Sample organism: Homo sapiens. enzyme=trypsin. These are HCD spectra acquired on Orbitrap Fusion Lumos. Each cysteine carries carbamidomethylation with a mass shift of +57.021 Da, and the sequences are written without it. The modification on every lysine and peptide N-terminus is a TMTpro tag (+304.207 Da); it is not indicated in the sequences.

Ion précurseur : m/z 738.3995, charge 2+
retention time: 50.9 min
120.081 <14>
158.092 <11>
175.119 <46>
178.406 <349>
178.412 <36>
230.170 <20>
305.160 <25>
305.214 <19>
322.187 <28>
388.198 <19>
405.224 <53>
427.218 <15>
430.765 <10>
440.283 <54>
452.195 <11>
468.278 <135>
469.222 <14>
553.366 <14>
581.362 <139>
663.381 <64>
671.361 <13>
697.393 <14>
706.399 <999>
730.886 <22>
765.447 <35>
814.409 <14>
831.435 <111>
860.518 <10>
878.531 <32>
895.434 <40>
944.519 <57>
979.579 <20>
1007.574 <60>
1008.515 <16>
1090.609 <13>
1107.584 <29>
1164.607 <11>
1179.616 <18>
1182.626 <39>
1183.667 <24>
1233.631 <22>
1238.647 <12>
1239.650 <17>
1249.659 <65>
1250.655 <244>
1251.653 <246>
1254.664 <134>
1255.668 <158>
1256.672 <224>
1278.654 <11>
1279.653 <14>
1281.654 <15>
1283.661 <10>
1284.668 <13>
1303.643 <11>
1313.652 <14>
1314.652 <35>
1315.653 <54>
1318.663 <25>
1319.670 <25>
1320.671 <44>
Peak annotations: 175.119 y1 | 322.187 y2 | 469.222 y3 | 895.434 y7 | 1008.515 y8 | 468.278 b1 | 581.362 b2 | 765.447 b4 | 878.531 b5 | 1007.574 b6 | 158.092 y1-NH3 | 305.160 y2-NH3 | 405.224 y3-CH4SO | 452.195 y3-NH3 | 831.435 y7-CH4SO | 944.519 y8-CH4SO | 860.518 b5-H2O | 1090.609 b7-CH4SO | 1283.661 b8-H2O | 440.283 a1 | 553.366 a2 | 979.579 a6 | 706.399 p-CH4SO^2 | 120.081 imm(F) | 305.214 tag ion | 1284.668 b8-H2O 13C
Proposed peptides:
- YLPSLEM(+15.99)FR [0.99]
Formula: C62[13C]7H107N13[15N]2O18S
Theoretical neutral mass: 1474.7815 Da
Error: +2.0 ppm
Matched intensity: 49%
Bonds covered: 7 of 8
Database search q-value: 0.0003
Protein match: Zinc finger and SCAN domain-containing protein 21 (ZSCAN21, Q9Y5A6)
Organism: Homo sapiens